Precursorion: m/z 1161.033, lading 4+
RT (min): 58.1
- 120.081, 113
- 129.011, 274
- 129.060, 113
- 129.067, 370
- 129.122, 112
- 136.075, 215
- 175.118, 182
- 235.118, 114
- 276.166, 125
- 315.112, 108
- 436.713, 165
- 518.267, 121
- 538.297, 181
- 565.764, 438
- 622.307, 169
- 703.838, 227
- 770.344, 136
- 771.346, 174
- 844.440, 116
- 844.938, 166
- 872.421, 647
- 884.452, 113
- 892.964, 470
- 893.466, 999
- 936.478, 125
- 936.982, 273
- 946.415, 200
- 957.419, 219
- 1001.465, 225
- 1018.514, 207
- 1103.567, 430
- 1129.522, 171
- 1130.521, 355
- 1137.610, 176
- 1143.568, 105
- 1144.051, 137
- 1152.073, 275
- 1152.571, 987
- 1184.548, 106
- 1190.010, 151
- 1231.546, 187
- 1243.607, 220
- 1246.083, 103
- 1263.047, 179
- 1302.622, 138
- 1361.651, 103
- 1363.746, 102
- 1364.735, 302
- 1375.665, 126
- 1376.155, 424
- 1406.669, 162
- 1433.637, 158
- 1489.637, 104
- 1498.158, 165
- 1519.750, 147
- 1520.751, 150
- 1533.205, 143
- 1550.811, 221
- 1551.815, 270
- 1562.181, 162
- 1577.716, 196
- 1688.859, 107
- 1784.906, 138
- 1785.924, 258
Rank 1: none found
Precursor neutral mass: 4640.103 Da

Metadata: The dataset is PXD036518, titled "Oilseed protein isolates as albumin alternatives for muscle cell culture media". The sample: organism: Glycine max; material: soybean protein isolate; extract: alkaline extraction, acid precipitation, soluble at pH 7.2, ultrafiltration 3 kDa. Peptides were generated by digestion with trypsin. Instrument: Orbitrap Exploris 480 (fragmentation by HCD).